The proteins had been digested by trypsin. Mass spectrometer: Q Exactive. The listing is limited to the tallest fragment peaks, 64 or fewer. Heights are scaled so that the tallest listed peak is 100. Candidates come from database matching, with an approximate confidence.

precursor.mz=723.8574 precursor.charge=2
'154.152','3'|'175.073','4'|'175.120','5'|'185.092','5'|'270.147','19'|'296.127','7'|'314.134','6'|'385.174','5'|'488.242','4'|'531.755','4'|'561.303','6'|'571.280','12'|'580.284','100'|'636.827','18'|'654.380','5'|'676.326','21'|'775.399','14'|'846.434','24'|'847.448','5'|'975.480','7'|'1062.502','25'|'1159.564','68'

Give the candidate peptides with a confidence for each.
SSLPSEAVDEKER
Reliability: 99%

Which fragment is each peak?
175.073,b2
175.120,y1
185.092,int(PS)
270.147,b3-18
296.127,int(PSE-18)
314.134,int(PSE)
385.174,int(PSEA)
488.242,y8^2
531.755,y9^2
561.303,y4
571.280,y10-18^2
580.284,y10^2
636.827,y11^2
676.326,y5
775.399,y6
846.434,y7
975.480,y8
1062.502,y9
1159.564,y10

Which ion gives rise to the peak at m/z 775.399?
m/z 775.399 is assigned as y6, that is, the last 6 residues (VDEKER), charge 1+.

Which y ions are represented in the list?
y1, y4, y5, y6, y7, y8, y9, y10 and y11.